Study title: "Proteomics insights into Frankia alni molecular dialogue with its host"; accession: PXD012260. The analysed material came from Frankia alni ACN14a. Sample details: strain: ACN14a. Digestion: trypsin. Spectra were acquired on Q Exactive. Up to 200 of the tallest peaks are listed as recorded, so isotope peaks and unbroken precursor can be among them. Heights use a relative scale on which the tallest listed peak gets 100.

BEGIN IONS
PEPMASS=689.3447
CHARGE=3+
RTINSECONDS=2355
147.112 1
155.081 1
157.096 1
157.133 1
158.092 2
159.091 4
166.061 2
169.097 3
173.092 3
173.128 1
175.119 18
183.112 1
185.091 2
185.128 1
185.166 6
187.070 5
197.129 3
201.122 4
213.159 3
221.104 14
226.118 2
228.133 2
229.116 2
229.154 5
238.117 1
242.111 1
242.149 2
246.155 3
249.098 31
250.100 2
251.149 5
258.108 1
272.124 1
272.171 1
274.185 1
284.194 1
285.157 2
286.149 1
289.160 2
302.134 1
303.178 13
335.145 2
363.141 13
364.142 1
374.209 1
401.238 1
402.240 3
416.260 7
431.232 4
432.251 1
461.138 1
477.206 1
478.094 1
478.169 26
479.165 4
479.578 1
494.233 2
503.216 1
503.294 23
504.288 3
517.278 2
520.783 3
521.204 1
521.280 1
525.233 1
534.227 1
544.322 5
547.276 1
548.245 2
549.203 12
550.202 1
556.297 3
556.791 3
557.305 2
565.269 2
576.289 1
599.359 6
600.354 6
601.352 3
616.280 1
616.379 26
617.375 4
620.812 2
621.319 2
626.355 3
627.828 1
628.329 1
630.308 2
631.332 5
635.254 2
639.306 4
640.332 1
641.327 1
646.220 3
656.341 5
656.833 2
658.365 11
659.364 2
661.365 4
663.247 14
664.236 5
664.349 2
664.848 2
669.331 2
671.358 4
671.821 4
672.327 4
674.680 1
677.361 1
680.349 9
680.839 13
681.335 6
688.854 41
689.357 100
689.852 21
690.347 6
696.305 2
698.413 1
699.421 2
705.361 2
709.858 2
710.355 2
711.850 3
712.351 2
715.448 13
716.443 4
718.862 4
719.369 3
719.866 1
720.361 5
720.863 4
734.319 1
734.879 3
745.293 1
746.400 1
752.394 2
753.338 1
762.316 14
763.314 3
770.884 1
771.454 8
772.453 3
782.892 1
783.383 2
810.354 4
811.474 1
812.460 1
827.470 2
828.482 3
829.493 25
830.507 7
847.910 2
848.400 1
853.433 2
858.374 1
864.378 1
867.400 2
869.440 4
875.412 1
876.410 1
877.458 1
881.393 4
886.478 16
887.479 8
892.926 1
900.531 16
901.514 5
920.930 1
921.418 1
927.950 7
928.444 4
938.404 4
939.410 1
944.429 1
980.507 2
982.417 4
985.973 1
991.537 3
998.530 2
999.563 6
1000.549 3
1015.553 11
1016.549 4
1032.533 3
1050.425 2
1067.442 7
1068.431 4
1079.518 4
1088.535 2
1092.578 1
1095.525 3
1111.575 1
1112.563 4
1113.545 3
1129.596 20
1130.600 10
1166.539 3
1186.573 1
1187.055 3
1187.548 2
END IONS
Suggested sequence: QVHEAMGGAGEIDLNLQQR
How sure: very likely
Next best: nothing close
Mods: none
Elemental formula: C85H140N28O30S
Calculated mass: 2065.0011 Da
Backbone bonds with an ion: 16 of 18
Protein match: Amidohydrolase (FRAAL0327, Q0RTU5)
Species: Frankia alni
Order not shown by the fragments: Q1-V2, H3-E4
Labelled peaks: 158.092 (y1-NH3) | 175.119 (y1) | 228.133 (b2) | 286.149 (y2-NH3) | 303.178 (y2) | 431.232 (y3) | 477.206 (b4-NH3) | 494.233 (b4) | 525.233 (b11-H2O(2+)) | 534.227 (b11(2+)) | 544.322 (y4) | 548.245 (b5-NH3) | 556.297 (y9-NH3(2+)) | 565.269 (b5) | 641.327 (y5-NH3) | 658.365 (y5) | 659.364 (y5 iso1) | 696.305 (b6) | 753.338 (b7) | 771.454 (y6) | 772.453 (y6 iso1) | 810.354 (b8) | 864.378 (b9-NH3) | 869.440 (y7-NH3) | 881.393 (b9) | 886.478 (y7) | 887.479 (y7 iso1) | 938.404 (b10) | 939.410 (b10 iso1) | 999.563 (y8) | 1050.425 (b11-NH3) | 1067.442 (b11) | 1111.575 (y9-NH3)